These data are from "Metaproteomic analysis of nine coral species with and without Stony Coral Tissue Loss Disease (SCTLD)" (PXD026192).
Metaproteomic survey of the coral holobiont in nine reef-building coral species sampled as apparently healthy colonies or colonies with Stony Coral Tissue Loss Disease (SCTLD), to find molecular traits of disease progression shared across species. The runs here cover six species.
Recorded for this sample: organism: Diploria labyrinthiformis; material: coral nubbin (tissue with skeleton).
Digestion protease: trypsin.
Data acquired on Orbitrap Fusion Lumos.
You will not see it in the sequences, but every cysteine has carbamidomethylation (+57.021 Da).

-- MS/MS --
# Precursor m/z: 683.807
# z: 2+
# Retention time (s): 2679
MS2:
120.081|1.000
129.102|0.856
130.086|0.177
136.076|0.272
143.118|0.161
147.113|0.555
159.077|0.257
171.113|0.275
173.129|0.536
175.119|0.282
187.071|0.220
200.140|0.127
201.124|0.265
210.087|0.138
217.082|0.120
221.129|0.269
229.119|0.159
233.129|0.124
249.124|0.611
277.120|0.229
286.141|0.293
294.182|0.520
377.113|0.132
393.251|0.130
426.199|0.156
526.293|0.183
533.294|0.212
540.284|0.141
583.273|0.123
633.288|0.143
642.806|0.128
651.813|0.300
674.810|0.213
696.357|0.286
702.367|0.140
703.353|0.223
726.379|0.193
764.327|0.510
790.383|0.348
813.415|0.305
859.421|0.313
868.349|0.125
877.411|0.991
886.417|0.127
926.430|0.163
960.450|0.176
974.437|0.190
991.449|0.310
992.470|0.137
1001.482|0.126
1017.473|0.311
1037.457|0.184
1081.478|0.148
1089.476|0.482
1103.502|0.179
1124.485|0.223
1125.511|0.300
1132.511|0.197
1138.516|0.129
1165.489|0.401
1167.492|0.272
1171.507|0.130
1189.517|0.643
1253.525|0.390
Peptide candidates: {"IGDGM(+15.99)SSYM(+15.99)VFK": 0.99}
Formula: C59H91N13O20S2; Calculated mass: 1365.5945 Da; Observed mass: 1365.599 Da; Order taken from the database: G4-M5
Ions assigned: 147.113 y1 | 294.182 y2 | 393.251 y3 | 540.284 y4 | 703.353 y5 | 790.383 y6 | 877.411 y7 | 1081.478 y9 | 1253.525 y11 | 171.113 b2 | 286.141 b3 | 129.102 y1-H2O | 130.086 y1-NH3 | 726.379 y6-CH4SO | 813.415 y7-CH4SO | 960.450 y8-CH4SO | 1017.473 y9-CH4SO | 1189.517 y11-CH4SO | 426.199 b5-CH4SO | 143.118 a2 | 674.810 precursor-H2O^2 | 377.113 internal GDGM(+15.99) | 120.081 immonium F | 136.076 immonium Y